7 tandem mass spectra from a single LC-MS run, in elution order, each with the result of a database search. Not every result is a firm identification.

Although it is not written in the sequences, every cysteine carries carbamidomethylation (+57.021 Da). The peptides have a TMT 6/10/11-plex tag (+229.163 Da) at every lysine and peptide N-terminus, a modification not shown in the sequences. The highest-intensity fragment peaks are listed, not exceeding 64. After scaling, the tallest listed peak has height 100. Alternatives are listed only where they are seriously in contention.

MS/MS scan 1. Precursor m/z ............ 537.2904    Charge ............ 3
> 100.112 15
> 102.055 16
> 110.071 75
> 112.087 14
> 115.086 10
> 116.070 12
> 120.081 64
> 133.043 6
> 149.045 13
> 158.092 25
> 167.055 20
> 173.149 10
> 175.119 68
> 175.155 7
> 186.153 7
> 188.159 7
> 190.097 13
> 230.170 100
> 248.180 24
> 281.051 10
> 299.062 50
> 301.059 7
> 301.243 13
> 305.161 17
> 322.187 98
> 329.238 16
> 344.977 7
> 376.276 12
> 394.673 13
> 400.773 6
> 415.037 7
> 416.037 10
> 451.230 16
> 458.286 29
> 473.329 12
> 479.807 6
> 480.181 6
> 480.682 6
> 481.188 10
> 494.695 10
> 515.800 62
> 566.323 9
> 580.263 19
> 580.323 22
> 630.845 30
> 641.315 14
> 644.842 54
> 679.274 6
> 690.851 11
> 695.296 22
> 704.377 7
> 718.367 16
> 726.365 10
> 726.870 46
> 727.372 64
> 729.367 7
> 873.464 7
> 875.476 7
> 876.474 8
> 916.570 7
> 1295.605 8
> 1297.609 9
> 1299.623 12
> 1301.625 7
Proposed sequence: VNKDDEEFR
Confidence: 99%
Modifications: only the fixed ones | Chemical formula: C64[13C]8H114N16[15N]2O23 | Calculated monoisotopic mass: 1608.8513 Da | Precursor error: -1.2 ppm | Bond coverage: 7 of 8 | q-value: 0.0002 | Order taken from the database: N2-K3
Peak assignments: 102.055 -> imm(E), 112.087 -> imm(R-NH3), 120.081 -> imm(F), 158.092 -> y1-NH3, 175.119 -> y1, 230.170 -> tag ion, 301.243 -> a1, 305.161 -> y2-NH3, 322.187 -> y2, 329.238 -> b1, 400.773 -> b3++, 451.230 -> y3, 458.286 -> b4++, 515.800 -> b5++, 580.323 -> b6++, 641.315 -> y8++, 644.842 -> b7++, 695.296 -> y5

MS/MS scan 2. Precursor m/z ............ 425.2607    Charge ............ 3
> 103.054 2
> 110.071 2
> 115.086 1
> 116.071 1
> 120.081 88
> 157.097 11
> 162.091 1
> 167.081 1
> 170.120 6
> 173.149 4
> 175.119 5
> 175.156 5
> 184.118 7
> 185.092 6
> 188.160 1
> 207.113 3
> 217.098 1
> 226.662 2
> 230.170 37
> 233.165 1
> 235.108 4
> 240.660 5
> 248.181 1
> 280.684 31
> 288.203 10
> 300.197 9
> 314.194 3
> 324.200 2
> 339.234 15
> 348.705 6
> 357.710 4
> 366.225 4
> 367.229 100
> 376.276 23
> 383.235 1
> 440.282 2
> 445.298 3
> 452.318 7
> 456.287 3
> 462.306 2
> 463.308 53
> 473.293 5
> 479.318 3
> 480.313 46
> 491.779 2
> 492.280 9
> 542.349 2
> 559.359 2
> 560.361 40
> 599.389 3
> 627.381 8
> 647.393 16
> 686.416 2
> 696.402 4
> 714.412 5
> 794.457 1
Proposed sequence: HIFSPSK
Confidence: 99%
Modifications: only the fixed ones | Chemical formula: C54[13C]8H98N12[15N]2O14 | Calculated monoisotopic mass: 1272.7596 Da | Precursor error: +0.5 ppm | Bond coverage: 6 of 6 | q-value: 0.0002 | Order taken from the database: none
Peak assignments: 110.071 -> imm(H), 120.081 -> imm(F), 157.097 -> internal-SP-CO, 167.081 -> internal-SP-H2O, 184.118 -> b1++, 185.092 -> internal-SP, 207.113 -> internal-FS-CO, 217.098 -> internal-FS-H2O, 230.170 -> tag ion, 235.108 -> internal-FS, 240.660 -> b2++, 280.684 -> y3++, 314.194 -> b3++, 324.200 -> y4++, 339.234 -> a1, 348.705 -> b4-H2O++, 357.710 -> b4++, 367.229 -> b1, 376.276 -> y1, 445.298 -> y2-H2O, 452.318 -> a2, 462.306 -> b2-H2O, 463.308 -> y2, 480.313 -> b2, 542.349 -> y3-H2O, 560.361 -> y3, 599.389 -> a3, 627.381 -> b3, 647.393 -> y4, 686.416 -> a4, 696.402 -> b4-H2O, 714.412 -> b4, 794.457 -> y5

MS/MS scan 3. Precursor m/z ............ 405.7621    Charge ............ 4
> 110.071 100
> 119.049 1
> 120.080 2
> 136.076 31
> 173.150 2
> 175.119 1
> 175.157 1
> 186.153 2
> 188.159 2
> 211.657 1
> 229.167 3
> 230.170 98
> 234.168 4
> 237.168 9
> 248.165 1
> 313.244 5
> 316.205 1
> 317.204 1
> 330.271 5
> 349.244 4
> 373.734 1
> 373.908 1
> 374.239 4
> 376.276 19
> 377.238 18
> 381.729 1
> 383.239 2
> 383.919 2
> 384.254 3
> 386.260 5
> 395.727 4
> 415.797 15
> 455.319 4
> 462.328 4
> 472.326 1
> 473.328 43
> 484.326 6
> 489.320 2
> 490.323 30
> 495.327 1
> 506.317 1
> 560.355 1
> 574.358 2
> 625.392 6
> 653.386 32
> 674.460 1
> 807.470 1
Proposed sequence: FLYHKPK
Confidence: 99%
Modifications: only the fixed ones | Chemical formula: C71[13C]12H129N14[15N]3O15 | Calculated monoisotopic mass: 1619.0168 Da | Precursor error: +1.6 ppm | Bond coverage: 6 of 6 | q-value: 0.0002 | Order taken from the database: none
Peak assignments: 110.071 -> imm(H), 120.080 -> imm(F), 136.076 -> imm(Y), 230.170 -> tag ion, 237.168 -> y2++, 349.244 -> a1, 376.276 -> y1, 377.238 -> b1, 383.239 -> b5+++, 395.727 -> b4++, 415.797 -> y3++, 455.319 -> y2-H2O, 462.328 -> a2, 473.328 -> y2, 484.326 -> y4++, 490.323 -> b2, 495.327 -> internal-HK, 574.358 -> b5++, 625.392 -> a3, 653.386 -> b3

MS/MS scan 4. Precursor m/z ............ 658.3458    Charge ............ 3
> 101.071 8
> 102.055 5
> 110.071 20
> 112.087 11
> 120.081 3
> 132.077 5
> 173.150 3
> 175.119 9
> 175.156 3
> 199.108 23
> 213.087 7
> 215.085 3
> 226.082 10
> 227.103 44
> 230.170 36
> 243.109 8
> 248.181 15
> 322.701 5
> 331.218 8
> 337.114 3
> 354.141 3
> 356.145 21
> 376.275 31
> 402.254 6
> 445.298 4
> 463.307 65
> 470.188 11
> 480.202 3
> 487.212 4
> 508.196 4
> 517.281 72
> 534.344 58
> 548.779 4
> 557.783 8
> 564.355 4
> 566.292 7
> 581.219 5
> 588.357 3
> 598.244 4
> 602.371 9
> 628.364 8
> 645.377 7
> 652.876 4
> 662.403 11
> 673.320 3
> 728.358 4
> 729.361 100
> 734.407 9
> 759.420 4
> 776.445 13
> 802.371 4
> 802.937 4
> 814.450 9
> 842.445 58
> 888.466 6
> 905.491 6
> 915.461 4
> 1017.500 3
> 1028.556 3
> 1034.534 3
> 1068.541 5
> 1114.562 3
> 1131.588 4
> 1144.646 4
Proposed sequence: TADPDLPEENQASK
Confidence: 99%
Modifications: only the fixed ones | Chemical formula: C78[13C]8H139N19[15N]2O31 | Calculated monoisotopic mass: 1972.0155 Da | Precursor error: +0.0 ppm | Bond coverage: 12 of 13 | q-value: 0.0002 | Order taken from the database: P4-D5
Peak assignments: 101.071 -> imm(Q), 102.055 -> imm(E), 199.108 -> internal-PE-CO, 213.087 -> internal-DP, 227.103 -> internal-PE, 230.170 -> tag ion, 243.109 -> internal-NQ, 322.701 -> y4-H2O++, 331.218 -> b1, 356.145 -> internal-PEE, 376.275 -> y1, 402.254 -> b2, 445.298 -> y2-H2O, 463.307 -> y2, 470.188 -> internal-PEEN, 517.281 -> b3, 534.344 -> y3, 557.783 -> y8-NH3++, 566.292 -> y8++, 598.244 -> internal-PEENQ, 645.377 -> y4-NH3, 662.403 -> y4, 729.361 -> b5, 759.420 -> y5-NH3, 776.445 -> y5, 814.450 -> a6, 842.445 -> b6, 888.466 -> y6-NH3, 905.491 -> y6, 1017.500 -> y7-NH3, 1034.534 -> y7, 1068.541 -> b8, 1114.562 -> y8-NH3, 1131.588 -> y8

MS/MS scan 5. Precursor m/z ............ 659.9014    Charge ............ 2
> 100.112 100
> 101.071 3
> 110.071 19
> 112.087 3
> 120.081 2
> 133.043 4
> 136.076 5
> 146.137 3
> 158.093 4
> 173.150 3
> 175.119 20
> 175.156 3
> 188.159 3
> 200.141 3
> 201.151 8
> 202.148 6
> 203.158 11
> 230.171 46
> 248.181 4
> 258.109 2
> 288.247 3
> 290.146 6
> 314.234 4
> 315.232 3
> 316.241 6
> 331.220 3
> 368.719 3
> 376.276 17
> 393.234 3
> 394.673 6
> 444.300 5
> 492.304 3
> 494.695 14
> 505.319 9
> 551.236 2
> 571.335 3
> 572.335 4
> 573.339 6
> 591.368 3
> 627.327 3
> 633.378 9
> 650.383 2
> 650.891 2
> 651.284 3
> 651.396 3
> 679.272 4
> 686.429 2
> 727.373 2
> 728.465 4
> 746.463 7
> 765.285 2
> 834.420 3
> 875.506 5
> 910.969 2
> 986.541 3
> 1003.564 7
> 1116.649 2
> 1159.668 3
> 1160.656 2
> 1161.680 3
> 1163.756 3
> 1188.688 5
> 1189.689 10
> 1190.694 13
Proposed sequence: LTELQEK
Confidence: 50%
Other possibilities: LTEIQEK (50%)
Leucine and isoleucine cannot be told apart here.
Peak assignments for the leading candidate: 101.071 -> imm(Q), 230.171 -> tag ion, 376.276 -> y1, 444.300 -> b2, 505.319 -> y2, 633.378 -> y3, 651.396 -> precursor-NH3++, 686.429 -> b4, 746.463 -> y4, 875.506 -> y5

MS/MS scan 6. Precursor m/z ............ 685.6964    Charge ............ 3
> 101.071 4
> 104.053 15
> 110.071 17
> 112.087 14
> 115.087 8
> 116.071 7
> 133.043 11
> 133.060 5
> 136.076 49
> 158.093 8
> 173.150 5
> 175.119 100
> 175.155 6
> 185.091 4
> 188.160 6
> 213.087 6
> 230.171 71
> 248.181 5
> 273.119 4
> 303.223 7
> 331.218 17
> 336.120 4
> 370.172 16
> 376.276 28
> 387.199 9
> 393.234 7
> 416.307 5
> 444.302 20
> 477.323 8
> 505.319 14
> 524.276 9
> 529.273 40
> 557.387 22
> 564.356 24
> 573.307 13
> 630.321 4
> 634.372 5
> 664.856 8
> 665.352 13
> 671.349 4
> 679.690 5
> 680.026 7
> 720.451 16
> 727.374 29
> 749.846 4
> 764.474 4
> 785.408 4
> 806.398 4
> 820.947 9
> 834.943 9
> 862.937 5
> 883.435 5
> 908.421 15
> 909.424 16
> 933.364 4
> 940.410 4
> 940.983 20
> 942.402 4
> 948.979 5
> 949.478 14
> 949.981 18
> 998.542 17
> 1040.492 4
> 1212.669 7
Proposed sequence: TIIYYDSSRPSGVPDR
Confidence: 99%
Modifications: only the fixed ones | Chemical formula: C88[13C]4H144N23[15N]O29 | Calculated monoisotopic mass: 2054.0636 Da | Precursor error: +1.9 ppm | Bond coverage: 10 of 15 | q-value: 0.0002 | Order taken from the database: Y5-D6, S7-R9, S11-G12, P14-D15
Peak assignments: 112.087 -> imm(R-NH3), 136.076 -> imm(Y), 158.093 -> y1-NH3, 175.119 -> y1, 185.091 -> internal-PS, 213.087 -> internal-PD, 230.171 -> tag ion, 273.119 -> y2-NH3, 303.223 -> a1, 331.218 -> b1, 370.172 -> y3-NH3, 387.199 -> y3, 416.307 -> a2, 444.302 -> b2, 529.273 -> y10++, 557.387 -> b3, 630.321 -> y6, 664.856 -> b9++, 679.690 -> precursor-H2O+++, 680.026 -> precursor-NH3+++, 720.451 -> b4, 727.374 -> y7, 749.846 -> y13++, 785.408 -> b12++, 806.398 -> y14++, 834.943 -> b13++, 862.937 -> y15++, 940.983 -> b15++, 998.542 -> b6

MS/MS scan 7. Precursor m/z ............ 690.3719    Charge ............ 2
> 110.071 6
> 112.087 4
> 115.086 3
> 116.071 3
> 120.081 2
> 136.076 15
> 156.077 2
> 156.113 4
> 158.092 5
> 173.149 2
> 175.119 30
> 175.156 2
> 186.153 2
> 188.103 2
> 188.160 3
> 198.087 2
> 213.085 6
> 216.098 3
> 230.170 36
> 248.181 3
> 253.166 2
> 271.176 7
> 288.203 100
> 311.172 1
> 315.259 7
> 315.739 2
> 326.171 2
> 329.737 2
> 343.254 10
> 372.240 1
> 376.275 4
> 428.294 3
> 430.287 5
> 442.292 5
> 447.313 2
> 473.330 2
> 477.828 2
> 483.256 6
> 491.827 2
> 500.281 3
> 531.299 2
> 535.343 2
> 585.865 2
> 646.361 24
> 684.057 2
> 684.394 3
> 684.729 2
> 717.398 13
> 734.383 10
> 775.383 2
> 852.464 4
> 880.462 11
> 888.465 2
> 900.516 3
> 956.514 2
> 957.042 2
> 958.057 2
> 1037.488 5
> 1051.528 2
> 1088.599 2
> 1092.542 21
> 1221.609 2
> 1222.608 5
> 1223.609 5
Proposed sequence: LSTDAYPDLR
Confidence: 99%
Modifications: only the fixed ones | Chemical formula: C58[13C]4H99N14[15N]O20 | Calculated monoisotopic mass: 1378.7295 Da | Precursor error: -0.2 ppm | Bond coverage: 7 of 9 | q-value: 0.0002 | Order taken from the database: T3-D4, P7-D8
Peak assignments: 112.087 -> imm(R-NH3), 136.076 -> imm(Y), 158.092 -> y1-NH3, 175.119 -> y1, 213.085 -> internal-PD, 230.170 -> tag ion, 271.176 -> y2-NH3, 288.203 -> y2, 315.259 -> a1, 326.171 -> internal-PDL, 343.254 -> b1, 430.287 -> b2, 483.256 -> y4-NH3, 500.281 -> y4, 646.361 -> b4, 717.398 -> b5, 734.383 -> y6, 852.464 -> a6, 880.462 -> b6, 1037.488 -> y9, 1092.542 -> b8

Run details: Sample origin: Canis lupus. Serum proteomes of dogs were compared across four groups: healthy controls, idiopathic epilepsy with antiepileptic medication, idiopathic epilepsy without medication, and structural epilepsy. Samples were labeled with TMT six-plex and pooled with an internal standard. The sample: material: serum. Enzymatic digestion was performed using trypsin. The instrument in this experiment was Q Exactive.